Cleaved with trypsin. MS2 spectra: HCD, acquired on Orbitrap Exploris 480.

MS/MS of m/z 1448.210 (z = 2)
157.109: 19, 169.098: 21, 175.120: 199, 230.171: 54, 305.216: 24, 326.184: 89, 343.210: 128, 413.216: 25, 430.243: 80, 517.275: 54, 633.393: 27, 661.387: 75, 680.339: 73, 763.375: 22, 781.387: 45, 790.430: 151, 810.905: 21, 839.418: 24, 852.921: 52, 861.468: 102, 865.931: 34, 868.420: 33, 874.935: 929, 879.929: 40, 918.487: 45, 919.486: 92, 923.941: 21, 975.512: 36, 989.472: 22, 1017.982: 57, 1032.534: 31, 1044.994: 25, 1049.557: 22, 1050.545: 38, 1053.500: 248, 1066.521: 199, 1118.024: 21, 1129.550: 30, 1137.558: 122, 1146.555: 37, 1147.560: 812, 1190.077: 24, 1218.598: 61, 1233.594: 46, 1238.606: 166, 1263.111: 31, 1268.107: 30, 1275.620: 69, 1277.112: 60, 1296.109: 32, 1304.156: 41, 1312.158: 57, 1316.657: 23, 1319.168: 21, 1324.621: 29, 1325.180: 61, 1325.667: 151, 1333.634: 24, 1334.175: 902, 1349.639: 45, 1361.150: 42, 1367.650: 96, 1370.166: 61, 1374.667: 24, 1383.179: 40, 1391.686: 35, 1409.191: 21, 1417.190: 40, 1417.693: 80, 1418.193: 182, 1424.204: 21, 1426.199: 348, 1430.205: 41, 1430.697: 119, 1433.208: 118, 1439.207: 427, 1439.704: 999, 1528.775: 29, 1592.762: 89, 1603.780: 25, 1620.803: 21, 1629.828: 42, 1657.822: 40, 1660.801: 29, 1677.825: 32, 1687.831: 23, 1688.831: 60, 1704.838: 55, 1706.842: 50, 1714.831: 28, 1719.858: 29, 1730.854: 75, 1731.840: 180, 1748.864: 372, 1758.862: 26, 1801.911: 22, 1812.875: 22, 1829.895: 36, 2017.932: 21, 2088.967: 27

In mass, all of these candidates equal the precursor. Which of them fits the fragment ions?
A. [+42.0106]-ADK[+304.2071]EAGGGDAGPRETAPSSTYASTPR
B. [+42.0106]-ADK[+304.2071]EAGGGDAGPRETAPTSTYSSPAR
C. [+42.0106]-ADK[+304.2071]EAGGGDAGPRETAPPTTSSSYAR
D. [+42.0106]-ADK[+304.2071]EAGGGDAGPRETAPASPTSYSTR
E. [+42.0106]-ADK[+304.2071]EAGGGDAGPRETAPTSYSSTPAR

[+42.0106]-ADK[+304.2071]EAGGGDAGPRETAPTSTYSSPAR, labeled B. Tally of matched b and y ions: 32 for A, 41 for B, 32 for C, 32 for D and 36 for E.

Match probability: 0.99
Peak assignments:
- y1-H2O, 157.109
- internal-AP, 169.098
- y1, 175.120
- cleaved tag, 305.216
- y3-NH3, 326.184
- y3, 343.210
- y4-NH3, 413.216
- y4, 430.243
- y5, 517.275
- a3, 633.393
- b3, 661.387
- y6, 680.339
- y7-H2O, 763.375
- y7, 781.387
- b4, 790.430
- y15²⁺, 810.905
- y16²⁺, 839.418
- b5, 861.468
- y17-H2O²⁺, 865.931
- y8, 868.420
- y17²⁺, 874.935
- b15²⁺, 879.929
- b6, 918.487
- y18-NH3²⁺, 923.941
- b7, 975.512
- y20²⁺, 989.472
- y21²⁺, 1017.982
- b8, 1032.534
- y22-NH3²⁺, 1044.994
- y22²⁺, 1053.500
- y10, 1066.521
- y23²⁺, 1118.024
- b9-H2O, 1129.550
- y11, 1137.558
- b9, 1147.560
- b21²⁺, 1190.077
- b10, 1218.598
- b22²⁺, 1233.594
- y12, 1238.606
- b23-H2O²⁺, 1268.107
- b11, 1275.620
- b23²⁺, 1277.112
- y24-H2O²⁺, 1325.180
- y24-NH3²⁺, 1325.667
- y24²⁺, 1334.175
- y13-H2O, 1349.639
- b25²⁺, 1361.150
- y13, 1367.650
- y25-NH3²⁺, 1383.179
- y25²⁺, 1391.686
- parent-H2O²⁺, 1439.207
- parent-NH3²⁺, 1439.704
- b13, 1528.775
- y15-NH3, 1603.780
- y15, 1620.803
- a14, 1629.828
- b14, 1657.822
- y16-NH3, 1660.801
- y16, 1677.825
- y17-H2O, 1730.854
- y17-NH3, 1731.840
- y17, 1748.864
- b15, 1758.862
- a16, 1801.911
- b16-NH3, 1812.875
- b16, 1829.895
- y21-NH3, 2017.932
- y22-NH3, 2088.967